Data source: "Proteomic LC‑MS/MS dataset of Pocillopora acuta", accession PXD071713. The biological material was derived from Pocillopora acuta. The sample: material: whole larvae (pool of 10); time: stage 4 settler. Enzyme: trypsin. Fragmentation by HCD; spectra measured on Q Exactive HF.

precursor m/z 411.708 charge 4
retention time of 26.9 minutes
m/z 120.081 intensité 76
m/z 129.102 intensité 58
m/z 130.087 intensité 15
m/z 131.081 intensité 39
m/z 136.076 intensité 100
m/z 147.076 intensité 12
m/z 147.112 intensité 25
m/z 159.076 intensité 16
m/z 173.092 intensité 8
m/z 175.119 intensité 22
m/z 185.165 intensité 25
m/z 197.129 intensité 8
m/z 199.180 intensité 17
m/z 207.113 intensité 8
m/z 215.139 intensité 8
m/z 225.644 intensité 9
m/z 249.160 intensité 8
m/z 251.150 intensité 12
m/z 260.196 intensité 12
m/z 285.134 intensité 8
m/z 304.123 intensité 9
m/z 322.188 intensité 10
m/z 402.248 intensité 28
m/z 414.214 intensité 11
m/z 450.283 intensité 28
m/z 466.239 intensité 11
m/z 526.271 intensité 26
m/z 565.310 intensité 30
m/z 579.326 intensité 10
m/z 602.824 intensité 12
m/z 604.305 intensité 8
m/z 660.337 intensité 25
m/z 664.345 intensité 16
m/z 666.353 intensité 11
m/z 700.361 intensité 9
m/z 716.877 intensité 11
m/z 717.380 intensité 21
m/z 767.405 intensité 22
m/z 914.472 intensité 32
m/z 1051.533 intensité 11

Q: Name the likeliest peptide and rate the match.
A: ASSAYIHFTTDFRK (prob. 0.99)

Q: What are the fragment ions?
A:
136.076  imm(Y)
120.081  imm(F)
129.102  y1-H2O
131.081  a2
914.472  y7
565.310  y4
450.283  y3
526.271  y8++
147.112  y1
767.405  y6
159.076  b2
664.345  y10++
130.087  y1-NH3
251.150  IH internal
1051.533  y8
414.214  YIH internal
666.353  y5
225.644  y3++
285.134  HF internal

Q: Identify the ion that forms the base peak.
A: The ion at m/z 136.076 is imm(Y), corresponding to the immonium ion of tyrosine.

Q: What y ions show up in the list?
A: y1, y3, y4, y5, y6, y7, y8 and y10.

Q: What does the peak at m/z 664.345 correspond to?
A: The ion observed at m/z 664.345 is y10++. It represents the last 10 residues (YIHFTTDFRK), charge 2+.